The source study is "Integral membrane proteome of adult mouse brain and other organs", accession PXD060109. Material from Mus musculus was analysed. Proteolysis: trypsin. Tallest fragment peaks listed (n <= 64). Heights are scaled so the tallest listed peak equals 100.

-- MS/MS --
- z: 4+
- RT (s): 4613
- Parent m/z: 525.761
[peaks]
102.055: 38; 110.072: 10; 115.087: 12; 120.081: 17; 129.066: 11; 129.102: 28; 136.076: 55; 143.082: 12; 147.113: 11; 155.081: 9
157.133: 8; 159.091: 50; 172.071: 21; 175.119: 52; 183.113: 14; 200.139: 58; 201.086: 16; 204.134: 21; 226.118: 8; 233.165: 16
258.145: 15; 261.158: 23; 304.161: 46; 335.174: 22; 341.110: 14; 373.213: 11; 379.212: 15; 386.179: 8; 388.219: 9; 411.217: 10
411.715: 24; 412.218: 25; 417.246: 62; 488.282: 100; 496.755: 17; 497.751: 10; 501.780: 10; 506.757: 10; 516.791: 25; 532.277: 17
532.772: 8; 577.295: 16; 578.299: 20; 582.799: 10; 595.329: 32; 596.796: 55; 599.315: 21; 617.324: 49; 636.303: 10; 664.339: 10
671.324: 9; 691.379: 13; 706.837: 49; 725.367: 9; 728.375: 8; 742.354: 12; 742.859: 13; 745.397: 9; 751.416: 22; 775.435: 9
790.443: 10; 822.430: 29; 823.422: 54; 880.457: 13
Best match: AAWGK(cam)IGGHGAEYGAEALER, probability 30% / AAWGKIGGH(cam)GAEYGAEALER, probability 25% / (cam)-AAWGKIGGHGAEYGAEALER, probability 15%
Interpreted peaks, assuming the first:
102.055 immonium E
110.072 immonium H
115.087 a2
129.066 internal GA
136.076 immonium Y
143.082 b2
159.091 immonium W
175.119 y1
201.086 internal AE
304.161 y2
386.179 b4
417.246 y3
488.282 y4
496.755 b10²⁺
532.277 b11²⁺
596.796 b12²⁺
599.315 y5-H2O
617.324 y5
706.837 b14²⁺
742.354 b15²⁺
742.859 b15²⁺ iso1